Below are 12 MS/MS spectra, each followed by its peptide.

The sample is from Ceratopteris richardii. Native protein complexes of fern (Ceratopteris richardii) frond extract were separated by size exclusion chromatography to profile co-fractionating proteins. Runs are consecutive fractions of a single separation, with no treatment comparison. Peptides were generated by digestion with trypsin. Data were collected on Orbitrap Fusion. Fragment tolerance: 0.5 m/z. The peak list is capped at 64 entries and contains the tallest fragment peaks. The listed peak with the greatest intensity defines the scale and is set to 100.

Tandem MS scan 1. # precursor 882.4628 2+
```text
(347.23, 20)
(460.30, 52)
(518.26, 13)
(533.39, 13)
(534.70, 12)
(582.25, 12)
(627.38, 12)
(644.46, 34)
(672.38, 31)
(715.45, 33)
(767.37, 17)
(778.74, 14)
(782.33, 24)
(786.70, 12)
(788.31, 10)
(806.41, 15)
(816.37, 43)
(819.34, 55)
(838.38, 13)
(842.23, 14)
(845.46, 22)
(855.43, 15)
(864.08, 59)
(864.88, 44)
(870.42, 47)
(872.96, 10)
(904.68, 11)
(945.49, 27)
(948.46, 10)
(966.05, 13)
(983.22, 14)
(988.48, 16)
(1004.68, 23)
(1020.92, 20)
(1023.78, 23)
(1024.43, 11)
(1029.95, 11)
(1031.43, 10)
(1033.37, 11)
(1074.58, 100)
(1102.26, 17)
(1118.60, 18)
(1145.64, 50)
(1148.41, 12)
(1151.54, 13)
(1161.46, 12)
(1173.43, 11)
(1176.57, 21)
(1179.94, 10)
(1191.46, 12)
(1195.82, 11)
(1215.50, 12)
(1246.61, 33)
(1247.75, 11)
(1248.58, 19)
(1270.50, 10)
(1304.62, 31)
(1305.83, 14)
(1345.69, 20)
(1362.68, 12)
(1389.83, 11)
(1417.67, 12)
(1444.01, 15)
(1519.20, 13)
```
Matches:
1) EAFAVTAEETAAILTAR (99%)
Monoisotopic mass: 1762.9101 Da
Precursor error: +0.5 ppm
Precursor neutral mass: 1762.911 Da
Interpreted peaks: 347.23: y3 | 460.30: y4 | 518.26: b5 | 627.38: y6-NH3 | 644.46: y6 | 672.38: b7-H2O | 715.45: y7 | 782.33: y15++ | 816.37: y8 | 819.34: b8 | 945.49: y9 | 948.46: b9 | 1031.43: b10-H2O | 1074.58: y10 | 1145.64: y11 | 1191.46: b12 | 1246.61: y12 | 1247.75: y12 isotope | 1304.62: b13 | 1345.69: y13 | 1417.67: b14

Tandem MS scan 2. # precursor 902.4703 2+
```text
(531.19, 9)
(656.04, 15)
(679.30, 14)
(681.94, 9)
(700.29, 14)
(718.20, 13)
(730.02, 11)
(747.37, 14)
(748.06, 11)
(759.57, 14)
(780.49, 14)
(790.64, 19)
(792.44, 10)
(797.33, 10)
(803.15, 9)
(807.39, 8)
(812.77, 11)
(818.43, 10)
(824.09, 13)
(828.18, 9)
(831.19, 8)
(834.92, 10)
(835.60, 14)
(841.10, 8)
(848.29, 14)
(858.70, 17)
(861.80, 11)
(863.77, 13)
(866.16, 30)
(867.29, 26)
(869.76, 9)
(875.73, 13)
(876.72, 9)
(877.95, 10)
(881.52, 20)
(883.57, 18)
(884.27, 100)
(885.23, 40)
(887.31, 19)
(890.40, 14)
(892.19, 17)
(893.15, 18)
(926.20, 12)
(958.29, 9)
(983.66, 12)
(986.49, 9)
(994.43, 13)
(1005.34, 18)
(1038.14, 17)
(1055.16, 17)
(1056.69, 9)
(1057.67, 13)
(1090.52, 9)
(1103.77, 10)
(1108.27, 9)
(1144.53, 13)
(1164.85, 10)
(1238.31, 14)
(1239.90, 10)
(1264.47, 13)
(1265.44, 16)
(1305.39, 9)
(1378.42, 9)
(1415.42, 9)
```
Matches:
1) GAAVLQGVNYASAAAGIDR (85%)
Monoisotopic mass: 1802.9275 Da
Precursor error: -0.8 ppm
Precursor neutral mass: 1802.926 Da
Interpreted peaks: 531.19: y5 | 679.30: b8-NH3 | 792.44: b9-H2O | 803.15: y16++ | 994.43: y10 | 1264.47: y13

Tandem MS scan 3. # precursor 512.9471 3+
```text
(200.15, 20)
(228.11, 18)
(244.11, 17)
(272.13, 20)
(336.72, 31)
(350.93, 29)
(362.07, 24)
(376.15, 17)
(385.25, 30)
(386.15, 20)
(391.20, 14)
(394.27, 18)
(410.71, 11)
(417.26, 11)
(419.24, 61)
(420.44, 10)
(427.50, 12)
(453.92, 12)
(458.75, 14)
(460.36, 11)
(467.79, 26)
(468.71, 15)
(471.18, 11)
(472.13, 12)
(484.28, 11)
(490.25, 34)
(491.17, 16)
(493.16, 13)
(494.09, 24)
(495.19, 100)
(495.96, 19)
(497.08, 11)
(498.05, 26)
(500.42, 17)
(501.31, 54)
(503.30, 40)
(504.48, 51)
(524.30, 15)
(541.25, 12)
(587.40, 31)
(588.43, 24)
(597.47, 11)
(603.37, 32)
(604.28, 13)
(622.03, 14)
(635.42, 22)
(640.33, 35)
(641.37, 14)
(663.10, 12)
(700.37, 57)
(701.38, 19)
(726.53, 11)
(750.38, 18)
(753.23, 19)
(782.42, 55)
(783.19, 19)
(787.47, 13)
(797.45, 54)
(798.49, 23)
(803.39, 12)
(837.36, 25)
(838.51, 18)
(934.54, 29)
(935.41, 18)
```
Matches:
1) TKEDLISFIQTNK (99%)
Monoisotopic mass: 1535.8195 Da
Precursor error: -0.0 ppm
Precursor neutral mass: 1535.819 Da
Interpreted peaks: 244.11: y2-NH3 | 350.93: b6++ | 362.07: y3 | 385.25: b7-H2O++ | 394.27: b7++ | 419.24: y7++ | 467.79: b8++ | 490.25: y4 | 524.30: b9++ | 587.40: b5 | 603.37: y5 | 604.28: y5 isotope | 700.37: b6 | 701.38: b6 isotope | 750.38: y6 | 787.47: b7 | 837.36: y7 | 934.54: b8 | 935.41: b8 isotope

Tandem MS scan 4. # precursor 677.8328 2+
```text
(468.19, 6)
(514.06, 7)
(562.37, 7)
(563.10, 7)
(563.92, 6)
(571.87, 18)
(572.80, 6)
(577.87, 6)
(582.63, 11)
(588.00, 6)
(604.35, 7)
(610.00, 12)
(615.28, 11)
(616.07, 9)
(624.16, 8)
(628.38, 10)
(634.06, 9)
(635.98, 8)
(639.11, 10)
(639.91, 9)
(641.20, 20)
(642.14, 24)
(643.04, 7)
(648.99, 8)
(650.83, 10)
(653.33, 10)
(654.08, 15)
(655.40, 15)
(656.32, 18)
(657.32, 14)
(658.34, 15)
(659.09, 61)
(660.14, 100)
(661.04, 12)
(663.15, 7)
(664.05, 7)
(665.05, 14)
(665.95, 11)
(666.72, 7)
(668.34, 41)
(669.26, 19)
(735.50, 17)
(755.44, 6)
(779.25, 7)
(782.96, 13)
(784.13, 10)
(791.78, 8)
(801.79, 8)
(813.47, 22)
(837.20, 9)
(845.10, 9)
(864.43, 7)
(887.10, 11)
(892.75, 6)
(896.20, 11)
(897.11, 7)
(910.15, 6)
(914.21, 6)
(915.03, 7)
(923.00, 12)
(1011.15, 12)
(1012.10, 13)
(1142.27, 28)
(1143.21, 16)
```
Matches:
1) VLMDLEADTGYK (90%)
Monoisotopic mass: 1353.6486 Da
Precursor error: +1.8 ppm
Precursor neutral mass: 1353.651 Da
Interpreted peaks: 635.98: y6-H2O | 654.08: y6 | 668.34: parent-H2O++ | 782.96: y7 | 887.10: b8 | 896.20: y8 | 897.11: y8 isotope | 1011.15: y9 | 1142.27: y10 | 1143.21: y10 isotope

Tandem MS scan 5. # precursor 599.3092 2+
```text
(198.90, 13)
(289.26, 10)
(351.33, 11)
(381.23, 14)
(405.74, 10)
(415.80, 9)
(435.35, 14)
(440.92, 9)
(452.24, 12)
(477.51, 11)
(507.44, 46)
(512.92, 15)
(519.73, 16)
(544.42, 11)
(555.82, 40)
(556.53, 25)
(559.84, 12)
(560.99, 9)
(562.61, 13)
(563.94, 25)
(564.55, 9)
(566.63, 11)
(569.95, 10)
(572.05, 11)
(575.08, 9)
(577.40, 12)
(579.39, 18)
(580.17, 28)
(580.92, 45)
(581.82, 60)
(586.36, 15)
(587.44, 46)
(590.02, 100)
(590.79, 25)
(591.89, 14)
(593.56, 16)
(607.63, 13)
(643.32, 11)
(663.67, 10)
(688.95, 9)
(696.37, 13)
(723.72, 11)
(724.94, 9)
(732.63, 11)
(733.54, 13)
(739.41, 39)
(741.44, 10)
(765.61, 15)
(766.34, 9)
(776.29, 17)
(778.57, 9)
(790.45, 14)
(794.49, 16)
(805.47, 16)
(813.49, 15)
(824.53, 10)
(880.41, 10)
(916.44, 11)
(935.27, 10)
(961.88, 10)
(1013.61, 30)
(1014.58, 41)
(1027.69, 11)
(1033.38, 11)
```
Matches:
1) SPPALEAVDGNK (98%)
Monoisotopic mass: 1196.6037 Da
Precursor error: +0.1 ppm
Precursor neutral mass: 1196.604 Da
Interpreted peaks: 507.44: y10++ | 555.82: y11++ | 590.02: parent-H2O++ | 765.61: b8 | 880.41: b9 | 916.44: y9 | 1013.61: y10

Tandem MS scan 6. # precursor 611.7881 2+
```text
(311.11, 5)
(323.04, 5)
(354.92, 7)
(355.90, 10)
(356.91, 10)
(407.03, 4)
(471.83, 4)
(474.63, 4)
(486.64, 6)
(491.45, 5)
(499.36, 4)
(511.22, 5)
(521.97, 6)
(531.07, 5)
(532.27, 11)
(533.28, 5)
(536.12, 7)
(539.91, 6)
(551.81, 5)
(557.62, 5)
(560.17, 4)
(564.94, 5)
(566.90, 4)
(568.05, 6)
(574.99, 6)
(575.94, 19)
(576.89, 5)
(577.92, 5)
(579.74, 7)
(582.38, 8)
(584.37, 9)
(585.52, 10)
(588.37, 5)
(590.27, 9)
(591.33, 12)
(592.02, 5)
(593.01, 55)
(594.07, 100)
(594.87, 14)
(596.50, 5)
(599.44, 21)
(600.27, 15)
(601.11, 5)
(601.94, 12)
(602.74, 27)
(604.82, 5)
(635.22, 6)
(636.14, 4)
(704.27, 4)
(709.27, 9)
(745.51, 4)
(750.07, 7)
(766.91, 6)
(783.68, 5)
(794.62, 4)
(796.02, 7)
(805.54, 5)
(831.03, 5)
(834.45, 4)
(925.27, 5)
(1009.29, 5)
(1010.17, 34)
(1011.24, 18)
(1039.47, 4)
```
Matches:
1) LVEDMVEEMK (90%)
Monoisotopic mass: 1221.5621 Da
Precursor error: -0.4 ppm
Precursor neutral mass: 1221.562 Da
Interpreted peaks: 407.03: y3 | 536.12: y4 | 588.37: b5 | 602.74: parent-H2O++ | 635.22: y5 | 1010.17: y8 | 1011.24: y8 isotope

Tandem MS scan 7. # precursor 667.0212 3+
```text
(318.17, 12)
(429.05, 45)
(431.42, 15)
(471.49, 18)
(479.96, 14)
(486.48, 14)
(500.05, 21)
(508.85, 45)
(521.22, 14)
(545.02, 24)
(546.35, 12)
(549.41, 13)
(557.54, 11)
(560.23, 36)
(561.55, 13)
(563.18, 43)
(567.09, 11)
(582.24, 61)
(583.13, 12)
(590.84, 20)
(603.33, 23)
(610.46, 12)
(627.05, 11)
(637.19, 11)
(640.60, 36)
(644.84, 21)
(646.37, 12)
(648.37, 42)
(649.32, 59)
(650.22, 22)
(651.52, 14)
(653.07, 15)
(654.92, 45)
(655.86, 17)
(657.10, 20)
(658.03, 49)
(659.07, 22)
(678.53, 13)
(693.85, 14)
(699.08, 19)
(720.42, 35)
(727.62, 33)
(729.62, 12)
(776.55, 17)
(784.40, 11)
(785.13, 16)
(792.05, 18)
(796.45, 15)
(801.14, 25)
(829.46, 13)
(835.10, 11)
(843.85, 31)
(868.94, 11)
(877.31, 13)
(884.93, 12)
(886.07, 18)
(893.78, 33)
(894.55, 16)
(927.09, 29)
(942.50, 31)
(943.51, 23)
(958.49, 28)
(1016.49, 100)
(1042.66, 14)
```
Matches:
1) VIDAFGPELVGQNVEGQVK (99%)
Monoisotopic mass: 1998.0422 Da
Precursor error: -0.2 ppm
Precursor neutral mass: 1998.042 Da
Interpreted peaks: 479.96: y9++ | 546.35: b5 | 560.23: y5 | 603.33: b6 | 699.08: y13++ | 720.42: b14++ | 727.62: y14++ | 785.13: b15++ | 801.14: y15++ | 829.46: b8 | 893.78: y17++ | 927.09: b18++ | 942.50: b9 | 943.51: b9 isotope | 958.49: y9

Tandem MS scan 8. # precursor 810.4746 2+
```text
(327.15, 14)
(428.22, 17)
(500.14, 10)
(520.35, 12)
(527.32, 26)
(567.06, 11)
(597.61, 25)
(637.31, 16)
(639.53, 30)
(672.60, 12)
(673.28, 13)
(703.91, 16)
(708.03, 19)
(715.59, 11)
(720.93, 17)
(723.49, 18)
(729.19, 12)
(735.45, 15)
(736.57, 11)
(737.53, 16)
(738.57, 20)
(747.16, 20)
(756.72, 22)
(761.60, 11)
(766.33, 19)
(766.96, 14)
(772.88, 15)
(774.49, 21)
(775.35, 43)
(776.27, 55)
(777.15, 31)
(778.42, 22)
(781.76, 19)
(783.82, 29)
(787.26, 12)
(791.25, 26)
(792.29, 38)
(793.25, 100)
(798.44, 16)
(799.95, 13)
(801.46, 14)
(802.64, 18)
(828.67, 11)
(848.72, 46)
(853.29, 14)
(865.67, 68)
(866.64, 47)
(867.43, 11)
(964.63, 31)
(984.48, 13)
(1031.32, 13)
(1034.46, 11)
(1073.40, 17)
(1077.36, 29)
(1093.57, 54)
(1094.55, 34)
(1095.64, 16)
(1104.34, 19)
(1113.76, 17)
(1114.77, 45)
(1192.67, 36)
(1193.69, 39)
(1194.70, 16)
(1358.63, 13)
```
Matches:
1) TLNVVEVPTFLFIK (90%)
Monoisotopic mass: 1618.9334 Da
Precursor error: +0.8 ppm
Precursor neutral mass: 1618.935 Da
Interpreted peaks: 428.22: b4 | 520.35: y4 | 527.32: b5 | 801.46: parent-H2O++ | 865.67: y7 | 866.64: y7 isotope | 964.63: y8 | 1093.57: y9 | 1094.55: y9 isotope | 1192.67: y10

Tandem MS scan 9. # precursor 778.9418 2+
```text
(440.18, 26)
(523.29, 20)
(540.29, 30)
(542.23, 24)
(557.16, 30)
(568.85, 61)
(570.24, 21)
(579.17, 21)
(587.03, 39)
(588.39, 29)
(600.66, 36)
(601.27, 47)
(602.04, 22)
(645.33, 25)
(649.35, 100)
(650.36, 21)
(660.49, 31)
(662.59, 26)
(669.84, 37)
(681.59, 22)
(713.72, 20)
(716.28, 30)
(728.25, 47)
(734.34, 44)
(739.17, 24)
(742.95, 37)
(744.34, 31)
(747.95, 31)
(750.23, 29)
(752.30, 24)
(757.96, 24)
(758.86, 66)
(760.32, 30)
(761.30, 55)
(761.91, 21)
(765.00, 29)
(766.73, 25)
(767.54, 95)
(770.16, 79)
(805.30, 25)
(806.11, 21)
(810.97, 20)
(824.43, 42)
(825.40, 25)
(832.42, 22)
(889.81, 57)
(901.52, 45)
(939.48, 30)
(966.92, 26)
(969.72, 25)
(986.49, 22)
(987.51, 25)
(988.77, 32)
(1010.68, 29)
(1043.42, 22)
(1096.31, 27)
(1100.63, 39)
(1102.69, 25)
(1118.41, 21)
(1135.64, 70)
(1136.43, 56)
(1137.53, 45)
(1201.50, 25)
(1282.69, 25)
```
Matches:
1) SLSVAVVGAGAGGIAATR (90%)
Monoisotopic mass: 1555.8682 Da
Precursor error: +0.5 ppm
Precursor neutral mass: 1555.869 Da
Interpreted peaks: 440.18: b5-H2O | 557.16: b6 | 570.24: y6-H2O | 588.39: y6 | 645.33: y7 | 716.28: y8 | 770.16: parent-H2O++ | 901.52: y11 | 969.72: b12

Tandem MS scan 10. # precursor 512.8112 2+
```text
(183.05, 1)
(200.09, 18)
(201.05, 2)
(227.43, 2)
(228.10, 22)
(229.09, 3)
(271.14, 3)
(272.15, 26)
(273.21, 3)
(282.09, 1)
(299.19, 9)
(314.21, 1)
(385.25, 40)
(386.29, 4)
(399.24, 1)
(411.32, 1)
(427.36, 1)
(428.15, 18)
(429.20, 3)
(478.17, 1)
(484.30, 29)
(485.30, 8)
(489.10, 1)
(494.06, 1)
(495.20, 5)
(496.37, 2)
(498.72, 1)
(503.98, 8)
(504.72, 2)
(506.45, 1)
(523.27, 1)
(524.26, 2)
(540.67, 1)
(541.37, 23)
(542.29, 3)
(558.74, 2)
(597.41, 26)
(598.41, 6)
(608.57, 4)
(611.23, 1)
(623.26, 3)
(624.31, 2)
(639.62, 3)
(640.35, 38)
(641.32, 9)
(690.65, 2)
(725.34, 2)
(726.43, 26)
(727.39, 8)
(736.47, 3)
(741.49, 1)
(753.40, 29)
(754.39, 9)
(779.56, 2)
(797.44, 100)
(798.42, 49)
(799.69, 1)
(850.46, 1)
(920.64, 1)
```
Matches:
1) NIAEIVIPR (99%)
Monoisotopic mass: 1023.6077 Da
Precursor error: +0.2 ppm
Precursor neutral mass: 1023.608 Da
Interpreted peaks: 200.09: a2 | 228.10: b2 | 271.14: a3 | 272.15: y2 | 299.19: b3 | 385.25: y3 | 386.29: y3 isotope | 428.15: b4 | 429.20: b4 isotope | 484.30: y4 | 485.30: y4 isotope | 503.98: parent-H2O++ | 524.26: b5-NH3 | 541.37: b5 | 542.29: b5 isotope | 597.41: y5 | 598.41: y5 isotope | 623.26: b6-NH3 | 640.35: b6 | 641.32: b6 isotope | 726.43: y6 | 727.39: y6 isotope | 736.47: b7-NH3 | 753.40: b7 | 754.39: b7 isotope | 797.44: y7 | 798.42: y7 isotope

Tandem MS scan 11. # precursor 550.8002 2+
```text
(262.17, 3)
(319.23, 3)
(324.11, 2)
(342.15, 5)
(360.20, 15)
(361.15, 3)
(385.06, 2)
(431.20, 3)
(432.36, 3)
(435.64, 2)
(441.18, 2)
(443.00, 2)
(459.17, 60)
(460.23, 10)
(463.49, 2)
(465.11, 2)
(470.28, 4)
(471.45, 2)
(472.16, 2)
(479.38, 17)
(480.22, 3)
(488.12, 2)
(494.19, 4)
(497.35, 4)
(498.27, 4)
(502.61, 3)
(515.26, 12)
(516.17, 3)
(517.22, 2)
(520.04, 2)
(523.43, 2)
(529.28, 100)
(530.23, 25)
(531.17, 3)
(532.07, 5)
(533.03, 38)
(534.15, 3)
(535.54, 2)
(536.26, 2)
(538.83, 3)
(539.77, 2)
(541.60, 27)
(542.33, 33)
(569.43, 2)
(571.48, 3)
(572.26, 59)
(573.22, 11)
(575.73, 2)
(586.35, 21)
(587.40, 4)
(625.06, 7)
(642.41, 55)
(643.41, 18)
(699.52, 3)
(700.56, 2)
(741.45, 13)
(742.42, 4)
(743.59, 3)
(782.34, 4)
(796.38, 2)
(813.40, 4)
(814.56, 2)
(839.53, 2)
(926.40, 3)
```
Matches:
1) [Acetyl]-TSEVLPIGSR (99%)
Monoisotopic mass: 1099.5873 Da
Precursor error: -1.4 ppm
Precursor neutral mass: 1099.586 Da
Interpreted peaks: 262.17: y2 | 319.23: y3 | 342.15: b3-H2O | 360.20: b3 | 361.15: b3 isotope | 431.20: a4 | 441.18: b4-H2O | 459.17: b4 | 460.23: b4 isotope | 479.38: y9++ | 529.28: y5 | 530.23: y5 isotope | 541.60: parent-H2O++ | 572.26: b5 | 573.22: b5 isotope | 642.41: y6 | 643.41: y6 isotope | 741.45: y7 | 742.42: y7 isotope | 782.34: b7 | 839.53: b8 | 926.40: b9

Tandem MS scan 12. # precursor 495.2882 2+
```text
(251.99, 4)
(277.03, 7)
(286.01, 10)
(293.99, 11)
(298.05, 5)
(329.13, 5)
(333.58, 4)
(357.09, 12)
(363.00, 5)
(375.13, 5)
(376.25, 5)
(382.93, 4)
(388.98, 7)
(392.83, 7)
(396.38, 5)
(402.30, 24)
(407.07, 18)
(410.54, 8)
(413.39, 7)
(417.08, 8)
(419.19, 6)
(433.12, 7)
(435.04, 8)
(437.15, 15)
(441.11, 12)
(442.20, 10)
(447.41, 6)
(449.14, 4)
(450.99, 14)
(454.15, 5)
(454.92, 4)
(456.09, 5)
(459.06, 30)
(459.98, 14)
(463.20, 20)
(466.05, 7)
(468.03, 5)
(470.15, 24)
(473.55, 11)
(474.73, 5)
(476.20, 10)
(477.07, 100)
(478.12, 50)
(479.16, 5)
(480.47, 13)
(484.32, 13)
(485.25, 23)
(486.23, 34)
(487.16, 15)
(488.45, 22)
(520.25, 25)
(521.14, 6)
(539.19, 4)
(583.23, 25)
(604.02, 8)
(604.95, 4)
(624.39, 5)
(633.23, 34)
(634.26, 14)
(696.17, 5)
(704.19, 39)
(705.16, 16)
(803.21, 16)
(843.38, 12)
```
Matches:
1) ADVALLIM[Oxidation]K (99%)
Monoisotopic mass: 988.5627 Da
Precursor error: -0.9 ppm
Precursor neutral mass: 988.562 Da
Interpreted peaks: 277.03: y2-NH3 | 286.01: b3 | 293.99: y2 | 357.09: b4 | 402.30: y7++ | 407.07: y3 | 470.15: b5 | 486.23: parent-H2O++ | 520.25: y4 | 521.14: y4 isotope | 583.23: b6 | 633.23: y5 | 634.26: y5 isotope | 704.19: y6 | 705.16: y6 isotope | 843.38: b8